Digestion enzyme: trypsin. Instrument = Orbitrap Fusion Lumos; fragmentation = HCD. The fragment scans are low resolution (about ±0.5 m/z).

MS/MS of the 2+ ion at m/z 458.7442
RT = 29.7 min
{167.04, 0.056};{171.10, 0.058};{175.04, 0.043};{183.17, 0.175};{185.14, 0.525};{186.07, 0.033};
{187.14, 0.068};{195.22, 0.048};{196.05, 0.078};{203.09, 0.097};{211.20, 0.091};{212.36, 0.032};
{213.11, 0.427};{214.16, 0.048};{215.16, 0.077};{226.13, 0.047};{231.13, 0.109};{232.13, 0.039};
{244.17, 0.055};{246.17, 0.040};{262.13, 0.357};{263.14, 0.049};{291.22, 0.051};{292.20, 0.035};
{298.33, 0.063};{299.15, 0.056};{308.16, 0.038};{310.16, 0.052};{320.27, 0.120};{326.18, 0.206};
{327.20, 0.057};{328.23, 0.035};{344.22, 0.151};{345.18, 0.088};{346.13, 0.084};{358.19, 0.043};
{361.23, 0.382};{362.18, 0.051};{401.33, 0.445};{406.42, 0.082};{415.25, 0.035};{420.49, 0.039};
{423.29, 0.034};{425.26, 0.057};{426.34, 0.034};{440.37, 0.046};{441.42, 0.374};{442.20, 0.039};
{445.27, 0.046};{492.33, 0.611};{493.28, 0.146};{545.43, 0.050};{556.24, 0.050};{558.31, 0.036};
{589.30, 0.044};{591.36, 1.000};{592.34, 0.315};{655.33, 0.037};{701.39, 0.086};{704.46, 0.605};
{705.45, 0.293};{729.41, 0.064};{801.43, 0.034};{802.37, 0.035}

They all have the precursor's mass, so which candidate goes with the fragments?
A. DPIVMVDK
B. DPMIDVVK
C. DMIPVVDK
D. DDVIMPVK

A, DPIVMVDK. Matched fragment ions of the b and y series: 13 for A, 8 for B, 7 for C and 4 for D.

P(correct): 0.99
Ion assignments: 185.14 a2, 213.11 b2, 244.17 y2-18, 262.13 y2, 308.16 b3-18, 326.18 b3, 344.22 y3-17, 361.23 y3, 362.18 y3 M+1, 401.33 y7^2+, 425.26 b4, 492.33 y4, 493.28 y4 M+1, 556.24 b5, 591.36 y5, 592.34 y5 M+1, 655.33 b6, 704.46 y6, 705.45 y6 M+1, 801.43 y7